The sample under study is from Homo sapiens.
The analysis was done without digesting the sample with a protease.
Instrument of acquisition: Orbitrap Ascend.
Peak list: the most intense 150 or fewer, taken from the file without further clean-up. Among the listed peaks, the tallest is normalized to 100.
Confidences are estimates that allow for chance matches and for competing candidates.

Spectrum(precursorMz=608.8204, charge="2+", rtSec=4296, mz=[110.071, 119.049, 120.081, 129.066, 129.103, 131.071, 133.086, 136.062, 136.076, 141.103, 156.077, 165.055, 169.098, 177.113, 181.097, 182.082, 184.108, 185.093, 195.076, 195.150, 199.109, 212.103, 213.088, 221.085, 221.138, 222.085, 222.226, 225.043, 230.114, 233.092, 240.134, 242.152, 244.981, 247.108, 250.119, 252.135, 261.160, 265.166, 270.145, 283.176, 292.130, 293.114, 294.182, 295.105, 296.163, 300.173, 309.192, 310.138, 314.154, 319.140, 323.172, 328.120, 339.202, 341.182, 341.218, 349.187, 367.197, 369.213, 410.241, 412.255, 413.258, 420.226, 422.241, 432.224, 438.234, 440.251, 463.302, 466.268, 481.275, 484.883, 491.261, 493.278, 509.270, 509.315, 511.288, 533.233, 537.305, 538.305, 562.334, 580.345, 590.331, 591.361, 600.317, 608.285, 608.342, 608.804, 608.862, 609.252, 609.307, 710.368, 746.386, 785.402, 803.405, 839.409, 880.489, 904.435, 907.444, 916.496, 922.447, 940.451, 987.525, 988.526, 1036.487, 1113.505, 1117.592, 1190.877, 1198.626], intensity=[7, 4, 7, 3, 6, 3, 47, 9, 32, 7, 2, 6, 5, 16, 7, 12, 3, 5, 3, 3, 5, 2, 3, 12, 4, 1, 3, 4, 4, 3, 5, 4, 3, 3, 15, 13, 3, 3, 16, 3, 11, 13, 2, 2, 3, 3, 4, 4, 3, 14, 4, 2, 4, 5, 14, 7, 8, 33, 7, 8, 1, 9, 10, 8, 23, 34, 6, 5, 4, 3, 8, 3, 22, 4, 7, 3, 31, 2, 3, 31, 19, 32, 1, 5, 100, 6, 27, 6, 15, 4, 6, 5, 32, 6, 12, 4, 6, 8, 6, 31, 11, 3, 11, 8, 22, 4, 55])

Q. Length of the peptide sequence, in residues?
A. 11 residues long.

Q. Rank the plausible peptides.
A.
1. QTALGNTVLHY: 99%

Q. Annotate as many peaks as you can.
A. 110.07 imm(H), 136.08 imm(Y), 182.08 y1, 212.10 b2-H2O, 213.09 b2-NH3, 230.11 b2, 319.14 y2, 432.22 y3, 746.39 y6, 803.41 y7, 880.49 b9-H2O, 916.50 y8, 987.53 y9, 988.53 y9 M+1

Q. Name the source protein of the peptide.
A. Arf-GAP with SH3 domain, ANK repeat and PH domain-containing protein 1 (ASAP1, Q9ULH1), residues 633 to 643.

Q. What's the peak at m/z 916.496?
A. The ion y8 gives the peak at m/z 916.496; it corresponds to the last 8 residues (LGNTVLHY), charge 1+.

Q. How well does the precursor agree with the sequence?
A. Theoretical m/z 608.8197; mass error +1.2 ppm.

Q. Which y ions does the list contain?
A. y1, y2, y3, y6, y7, y8 and y9.